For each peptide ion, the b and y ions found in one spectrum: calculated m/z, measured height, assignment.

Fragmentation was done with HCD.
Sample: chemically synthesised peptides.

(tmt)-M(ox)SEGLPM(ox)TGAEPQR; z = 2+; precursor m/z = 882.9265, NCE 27
377.21, 25 b1+
400.23, 100 y3+
763.39, 50 b5+
1002.47, 50 y9+

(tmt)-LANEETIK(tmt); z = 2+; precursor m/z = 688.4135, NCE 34
343.25, 98 b1+
376.28, 100 y1+
414.29, 58 b2+
489.36, 28 y2+
528.33, 27 b3+
590.41, 49 y3+
657.38, 42 b4+
719.45, 39 y4+
786.42, 38 b5+
848.49, 18 y5+
887.47, 37 b6+
962.54, 34 y6+
1000.55, 26 b7+
1033.57, 64 y7+

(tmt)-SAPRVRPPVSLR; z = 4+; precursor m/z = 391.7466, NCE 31
175.12, 38 y1+
286.18, 6 y5++
288.20, 8 y2+
299.53, 6 b6+++
317.20, 31 b1+
321.20, 23 b4++
334.71, 21 y6++
364.23, 2 b8+++
370.73, 4 b5++
375.24, 100 y3+
388.24, 54 b2+
392.92, 4 y10+++
397.25, 4 b9+++
412.76, 8 y7++
416.59, 4 y11+++
426.26, 38 b10+++
448.79, 12 b6++
462.29, 31 y8++
463.96, 15 b11+++
474.30, 25 y4+
571.36, 29 y5+
638.89, 6 b10++
668.41, 19 y6+

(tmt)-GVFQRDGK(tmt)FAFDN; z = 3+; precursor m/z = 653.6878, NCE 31
133.06, 1 y1+
386.26, 3 b2+
409.25, 6 b5++
466.76, 100 b6++
533.33, 3 b3+
661.39, 1 b4+
836.94, 1 y12++
1027.54, 15 y7+

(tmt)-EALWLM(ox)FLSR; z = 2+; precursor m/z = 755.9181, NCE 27
175.12, 57 y1+
262.15, 12 y2+
359.21, 100 b1+
375.24, 11 y3+
430.25, 49 b2+
522.30, 14 y4+
543.33, 73 b3+
669.34, 12 y5+
729.41, 52 b4+
782.42, 17 y6+
842.50, 30 b5+
968.50, 18 y7+
989.53, 15 b6+
1136.60, 10 b7+
1152.62, 12 y9+

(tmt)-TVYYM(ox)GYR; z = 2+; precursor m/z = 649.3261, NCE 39
175.12, 82 y1+
331.22, 71 b1+
338.18, 8 y2+
395.20, 33 y3+
430.29, 79 b2+
542.24, 6 y4+
593.35, 100 b3+
756.41, 68 b4+
903.45, 40 b5+
960.47, 11 b6+

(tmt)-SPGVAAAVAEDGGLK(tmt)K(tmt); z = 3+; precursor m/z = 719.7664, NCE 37
317.20, 58 b1+
367.27, 4 y2++
376.28, 17 y1+
423.81, 3 y3++
452.32, 6 y4++
471.28, 7 b3+
480.83, 100 y5++
538.35, 17 y6++
570.34, 17 b4+
602.87, 7 y7++
638.39, 15 y8++
641.38, 18 b5+
687.92, 10 y9++
712.42, 16 b6+
723.44, 10 y10++
733.53, 7 y2+
758.96, 11 y11++
783.46, 25 b7+
794.48, 16 y12++
844.01, 5 y13++
846.62, 2 y3+
872.52, 4 y14++
882.52, 10 b8+
891.51, 5 b15++
903.64, 3 y4+
921.05, 36 y15++
953.56, 4 b9+
960.66, 15 y5+
1075.69, 9 y6+
1082.60, 4 b10+
1197.63, 15 b11+
1204.73, 8 y7+
1275.77, 15 y8+
1311.67, 1 b13+
1374.84, 5 y9+
1445.87, 4 y10+
1516.91, 3 y11+
1587.95, 2 y12+
1687.02, 2 y13+

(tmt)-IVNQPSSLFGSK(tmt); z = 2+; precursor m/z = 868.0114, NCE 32
343.25, 10 b1+
376.28, 3 y1+
442.32, 6 b2+
463.31, 2 y2+
520.33, 5 y3+
556.37, 5 b3+
667.40, 4 y4+
684.42, 10 b4+
780.48, 2 y5+
867.51, 2 y6+
868.51, 100 b6+
954.55, 1 y7+
955.54, 2 b7+
1051.60, 13 y8+
1068.63, 1 b8+
1179.66, 1 y9+
1215.69, 1 b9+
1293.70, 3 y10+
1392.77, 3 y11+

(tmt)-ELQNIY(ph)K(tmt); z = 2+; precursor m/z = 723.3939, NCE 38
359.21, 100 b1+
376.28, 39 y1+
472.30, 46 b2+
600.36, 40 b3+
619.31, 38 y2+
714.40, 61 b4+
732.39, 16 y3+
827.48, 21 b5+
846.43, 21 y4+
974.49, 2 y5+
1070.51, 6 b6+
1087.58, 10 y6+

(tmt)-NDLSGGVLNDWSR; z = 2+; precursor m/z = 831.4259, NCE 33
175.12, 25 y1+
262.15, 4 y2+
344.21, 18 b1+
448.23, 100 y3+
459.24, 72 b2+
563.26, 6 y4+
572.32, 32 b3+
659.36, 14 b4+
677.30, 4 y5+
716.38, 7 b5+
773.40, 20 b6+
790.38, 7 y6+
872.47, 30 b7+
946.47, 3 y8+
985.55, 15 b8+
1003.50, 12 y9+
1090.53, 19 y10+
1099.59, 5 b9+
1203.61, 29 y11+
1214.62, 39 b10+
1318.64, 7 y12+
1487.73, 5 b12+

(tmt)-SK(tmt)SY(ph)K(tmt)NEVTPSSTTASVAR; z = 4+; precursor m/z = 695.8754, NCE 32
175.12, 17 y1+
246.16, 3 y2+
337.73, 10 b2++
345.22, 3 y3+
432.26, 13 y4+
488.76, 53 y10++
492.61, 4 b6+++
503.29, 21 y5+
535.63, 47 b7+++
539.28, 16 y11++
568.65, 69 b8+++
592.99, 16 y15+++
602.33, 100 b9+++
604.34, 20 y6+
634.68, 6 b10+++
663.69, 14 b11+++
692.70, 4 b12+++
705.39, 14 y7+
726.39, 3 b13+++
760.07, 4 b14+++
783.75, 4 b15+++
792.42, 22 y8+
802.94, 10 b7++
812.76, 4 b16+++
845.78, 6 b17+++
852.47, 26 b8++
869.46, 18 b18+++
879.45, 24 y9+
888.99, 5 y15++
902.99, 24 b9++
976.51, 72 y10+
1077.55, 19 y11+
1176.62, 6 y12+

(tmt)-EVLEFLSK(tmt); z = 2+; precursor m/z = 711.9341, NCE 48
359.21, 100 b1+
376.28, 18 y1+
458.28, 46 b2+
463.31, 22 y2+
571.37, 23 b3+
576.39, 8 y3+
700.41, 30 b4+
723.46, 7 y4+
847.48, 8 b5+
852.50, 3 y5+
960.56, 1 b6+
965.59, 2 y6+